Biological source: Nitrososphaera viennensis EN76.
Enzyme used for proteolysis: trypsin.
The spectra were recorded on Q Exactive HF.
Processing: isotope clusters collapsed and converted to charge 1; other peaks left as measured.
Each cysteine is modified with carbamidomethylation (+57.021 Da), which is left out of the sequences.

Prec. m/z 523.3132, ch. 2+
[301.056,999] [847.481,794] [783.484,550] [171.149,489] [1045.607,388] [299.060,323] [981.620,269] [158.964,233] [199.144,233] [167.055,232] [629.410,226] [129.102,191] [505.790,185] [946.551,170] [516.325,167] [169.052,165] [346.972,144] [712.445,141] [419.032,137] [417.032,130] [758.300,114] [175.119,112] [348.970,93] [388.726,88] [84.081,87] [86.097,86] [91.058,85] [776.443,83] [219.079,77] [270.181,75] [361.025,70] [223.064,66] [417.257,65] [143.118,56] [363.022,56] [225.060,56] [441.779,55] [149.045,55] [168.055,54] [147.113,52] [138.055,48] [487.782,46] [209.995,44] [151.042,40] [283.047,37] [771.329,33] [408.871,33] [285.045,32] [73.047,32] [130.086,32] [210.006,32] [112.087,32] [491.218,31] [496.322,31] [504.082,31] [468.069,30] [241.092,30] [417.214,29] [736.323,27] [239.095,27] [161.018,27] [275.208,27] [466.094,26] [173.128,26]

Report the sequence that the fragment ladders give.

From precursor m/z 523.3132 and charge 2+, the neutral mass comes to 1044.612 Da.

y series, C-terminal residue first, counted from water plus a proton (19.018):
y1 175.119: +156.101 = R
y3 417.257: +242.138 = a gap consistent with E + L/I, or K + N
y4 516.325: +99.068 = V
y5 629.410: +113.085 = L/I
y6 776.443: +147.033 = M(+15.99)
y7 847.481: +71.038 = A
y8 946.551: +99.070 = V
Subtract the last y ion from the whole peptide (MH+): 99.07 = V

b series, read from the N-terminus, starting from a proton (1.007):
b2 199.144: +198.137 = maybe V + V
b3 270.181: +71.037 = A
b4 417.214: +147.033 = M(+15.99)

Result: VVAM[+15.9949]LV[242.138 Da]R, incomplete where a mass is shown. Leu and Ile weigh the same, so both are written L.

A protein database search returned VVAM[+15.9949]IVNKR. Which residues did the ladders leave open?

242.138: NK, 242.138 by calculation
The peptide's calculated mass is 1044.611 Da.

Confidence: 0.99
Assigned peaks:
immonium K-NH3	84.081
immonium L/I	86.097
immonium R-NH3	112.087
a2	171.149
y1	175.119
b2	199.144
b3	270.181
y6 2+	388.726
b4	417.214
y3	417.257
y4	516.325
y5	629.410
y6-CH4SO	712.445
y6	776.443
y7-CH4SO	783.484
y7	847.481
y8	946.551